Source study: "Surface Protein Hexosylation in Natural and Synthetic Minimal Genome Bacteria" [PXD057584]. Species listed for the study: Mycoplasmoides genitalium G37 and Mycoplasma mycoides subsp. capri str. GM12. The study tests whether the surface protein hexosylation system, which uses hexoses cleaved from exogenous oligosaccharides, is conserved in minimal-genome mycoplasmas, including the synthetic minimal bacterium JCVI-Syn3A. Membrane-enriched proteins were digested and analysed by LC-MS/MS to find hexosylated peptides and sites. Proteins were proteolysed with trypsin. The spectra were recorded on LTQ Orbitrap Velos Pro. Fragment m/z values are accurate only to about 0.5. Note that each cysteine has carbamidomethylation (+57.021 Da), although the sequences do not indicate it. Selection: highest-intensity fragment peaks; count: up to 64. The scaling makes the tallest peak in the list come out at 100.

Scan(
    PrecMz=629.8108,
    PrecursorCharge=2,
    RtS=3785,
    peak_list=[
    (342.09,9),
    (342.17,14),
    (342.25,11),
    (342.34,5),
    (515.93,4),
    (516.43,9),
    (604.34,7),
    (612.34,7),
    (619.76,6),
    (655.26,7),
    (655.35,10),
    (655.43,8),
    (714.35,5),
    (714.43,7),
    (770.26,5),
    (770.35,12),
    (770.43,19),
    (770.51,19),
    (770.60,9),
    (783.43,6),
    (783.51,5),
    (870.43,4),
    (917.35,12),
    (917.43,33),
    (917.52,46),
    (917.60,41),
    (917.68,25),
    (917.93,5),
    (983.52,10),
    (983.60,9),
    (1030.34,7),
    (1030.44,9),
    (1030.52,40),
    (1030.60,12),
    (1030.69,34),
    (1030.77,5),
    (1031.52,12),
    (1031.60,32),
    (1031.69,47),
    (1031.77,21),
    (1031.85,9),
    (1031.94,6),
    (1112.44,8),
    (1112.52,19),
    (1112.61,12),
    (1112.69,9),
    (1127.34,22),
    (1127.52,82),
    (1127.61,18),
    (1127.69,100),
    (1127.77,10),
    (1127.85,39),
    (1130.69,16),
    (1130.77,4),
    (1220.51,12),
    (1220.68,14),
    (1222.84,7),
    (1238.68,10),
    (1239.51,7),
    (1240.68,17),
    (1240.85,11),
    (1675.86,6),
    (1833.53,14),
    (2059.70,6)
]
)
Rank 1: MPIFDEHLEK - 0.90
Mods: none | Molecular formula: C57H87N13O17S | Monoisotopic mass: 1257.6064 Da | Precursor error: +0.5 ppm | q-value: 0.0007 | Source protein: Probable cytosol aminopeptidase (TS59_0188, A0AAE2EHA6) | Order not shown by the fragments: E6-H7
Assignments: y5+ = 655.35 | y6+ = 770.43 | y7+ = 917.52 | y8+ = 1030.52 | y8++ = 515.93 | y9+ = 1127.69 | b3+ = 342.17 | b5+ = 604.34 | b7+ = 870.43 | b8+ = 983.52 | b9+ = 1112.52